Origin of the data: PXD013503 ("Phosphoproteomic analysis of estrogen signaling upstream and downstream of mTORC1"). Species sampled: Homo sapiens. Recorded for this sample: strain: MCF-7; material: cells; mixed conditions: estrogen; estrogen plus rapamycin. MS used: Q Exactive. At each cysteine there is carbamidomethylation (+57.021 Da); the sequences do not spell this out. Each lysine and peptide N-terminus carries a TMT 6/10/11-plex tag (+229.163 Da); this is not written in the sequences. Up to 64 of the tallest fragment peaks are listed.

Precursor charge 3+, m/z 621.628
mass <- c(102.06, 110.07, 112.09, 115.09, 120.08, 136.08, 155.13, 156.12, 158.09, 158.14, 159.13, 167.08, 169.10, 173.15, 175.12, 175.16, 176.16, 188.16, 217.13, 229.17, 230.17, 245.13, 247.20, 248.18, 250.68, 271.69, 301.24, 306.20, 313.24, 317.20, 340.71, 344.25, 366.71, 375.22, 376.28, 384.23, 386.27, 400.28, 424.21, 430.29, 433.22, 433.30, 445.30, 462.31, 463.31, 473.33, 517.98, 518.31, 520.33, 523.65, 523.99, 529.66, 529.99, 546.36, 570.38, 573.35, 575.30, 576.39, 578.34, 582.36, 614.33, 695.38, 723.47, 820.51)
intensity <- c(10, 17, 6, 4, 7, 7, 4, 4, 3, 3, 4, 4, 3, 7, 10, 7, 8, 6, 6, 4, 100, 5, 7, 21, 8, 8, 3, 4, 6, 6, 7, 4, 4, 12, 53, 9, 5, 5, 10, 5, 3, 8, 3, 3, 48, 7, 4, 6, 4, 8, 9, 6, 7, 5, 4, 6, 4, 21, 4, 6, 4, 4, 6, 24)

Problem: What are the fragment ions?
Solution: 112.09: imm. R-NH3; 120.08: imm. F; 230.17: cleaved tag; 271.69: b2++; 306.20: b3-H3PO4++; 376.28: y1; 386.27: b1; 445.30: y2-H2O; 463.31: y2; 576.39: y3; 723.47: y4; 820.51: y5

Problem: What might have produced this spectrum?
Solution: RRS[+79.9663]S[+79.9663]S[+79.9663]PFLSK
How sure: 99%
Runners-up: -

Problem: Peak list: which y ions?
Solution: y1, y2, y3, y4 and y5.

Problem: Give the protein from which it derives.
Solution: Cyclin-dependent kinase 12 (CDK12, Q9NYV4), residues 330 to 339.

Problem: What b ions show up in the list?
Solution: b1 and b2.